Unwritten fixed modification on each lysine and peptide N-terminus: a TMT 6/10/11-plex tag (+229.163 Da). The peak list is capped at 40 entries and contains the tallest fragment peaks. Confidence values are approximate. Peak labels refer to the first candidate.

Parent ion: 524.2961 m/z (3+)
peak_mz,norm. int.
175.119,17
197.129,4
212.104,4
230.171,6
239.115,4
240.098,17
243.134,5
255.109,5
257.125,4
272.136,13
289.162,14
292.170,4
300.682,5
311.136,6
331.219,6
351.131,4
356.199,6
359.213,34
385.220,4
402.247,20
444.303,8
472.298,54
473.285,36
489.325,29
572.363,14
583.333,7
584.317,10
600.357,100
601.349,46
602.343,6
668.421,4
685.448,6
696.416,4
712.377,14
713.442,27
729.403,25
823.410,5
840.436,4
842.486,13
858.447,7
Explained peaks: 175.119: y1 | 289.162: y2 | 402.247: y3 | 473.285: y4 | 601.349: y5 | 729.403: y6 | 858.447: y7 | 359.213: b1 | 472.298: b2 | 600.357: b3 | 713.442: b4 | 842.486: b5 | 272.136: y2-NH3 | 385.220: y3-NH3 | 584.317: y5-NH3 | 712.377: y6-NH3 | 840.436: y7-H2O | 583.333: b3-NH3 | 696.416: b4-NH3 | 331.219: a1 | 444.303: a2 | 572.363: a3 | 685.448: a4 | 243.134: internal LE | 257.125: internal QQ | 230.171: cleaved tag
Peptide: ELQLEQQALNR
Probability correct: 0.99
Calculated monoisotopic mass: 1569.8678 Da | Precursor error: -0.8 ppm | Intensity explained: 83% | Cleavages seen: 10 of 10 | From protein: Muscle-specific protein 300 kDa (Msp300, M9MRD1) | Position in protein: 1622-1632 | Organism: Drosophila melanogaster | Precursor neutral mass: 1569.866 Da

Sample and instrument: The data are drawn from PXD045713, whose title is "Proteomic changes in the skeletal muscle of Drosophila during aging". Biological source: Drosophila melanogaster. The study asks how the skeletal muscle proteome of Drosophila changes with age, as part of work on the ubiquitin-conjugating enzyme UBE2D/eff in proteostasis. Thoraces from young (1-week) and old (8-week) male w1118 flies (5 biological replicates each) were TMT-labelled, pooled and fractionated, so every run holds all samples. The sample: run type: fraction series; strain: w1118; material: thorax (skeletal muscle), male; mixed conditions: age 1 week and 8 weeks; fraction: 8. The enzyme used for digestion was trypsin. Measured on Orbitrap Fusion (HCD).